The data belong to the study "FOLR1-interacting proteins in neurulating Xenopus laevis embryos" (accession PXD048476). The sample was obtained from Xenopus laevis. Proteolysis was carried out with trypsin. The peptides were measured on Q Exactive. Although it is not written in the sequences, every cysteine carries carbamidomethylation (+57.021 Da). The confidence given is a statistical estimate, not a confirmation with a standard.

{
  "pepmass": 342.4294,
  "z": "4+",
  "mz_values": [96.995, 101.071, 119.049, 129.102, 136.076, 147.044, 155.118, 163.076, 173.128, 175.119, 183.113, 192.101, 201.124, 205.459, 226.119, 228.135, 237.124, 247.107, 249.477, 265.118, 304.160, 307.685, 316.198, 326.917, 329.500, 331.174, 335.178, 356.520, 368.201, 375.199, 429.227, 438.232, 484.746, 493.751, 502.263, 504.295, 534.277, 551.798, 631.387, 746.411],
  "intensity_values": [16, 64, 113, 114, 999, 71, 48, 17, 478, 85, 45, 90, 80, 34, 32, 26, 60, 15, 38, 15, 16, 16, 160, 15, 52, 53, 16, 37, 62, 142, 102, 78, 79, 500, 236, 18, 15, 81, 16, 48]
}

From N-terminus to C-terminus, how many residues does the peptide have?
11 residues.

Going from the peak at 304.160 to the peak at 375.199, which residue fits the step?
The distance between the peaks is 71.039, which fits the residue mass of alanine (A), 71.037.

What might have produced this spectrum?
1. YTVQEDKKAER (confidence 0.99)

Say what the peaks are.
101.07 Imm-Q
136.08 Imm-Y
173.13 internal-TV-CO
175.12 y1
183.11 internal-TV-H2O
201.12 internal-TV
228.14 internal-VQ
237.12 a2
247.11 b2-H2O
249.48 y6^3+
265.12 b2
304.16 y2
307.69 y5-NH3^2+
316.20 y5^2+
335.18 y8^3+
368.20 y9^3+
375.20 y3
429.23 y7-H2O^2+
438.23 y7^2+
493.75 y8-NH3^2+
502.26 y8^2+
551.80 y9^2+
631.39 y5
746.41 y6

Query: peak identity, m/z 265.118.
Assignment for m/z 265.118: b2, i.e. the first 2 residues (YT), charge 1+.

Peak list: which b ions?
b2.

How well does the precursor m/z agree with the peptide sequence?
theoretical_mz=342.4295; error=-0.3 ppm.

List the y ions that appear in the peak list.
y1, y2, y3, y5, y6, y7, y8 and y9.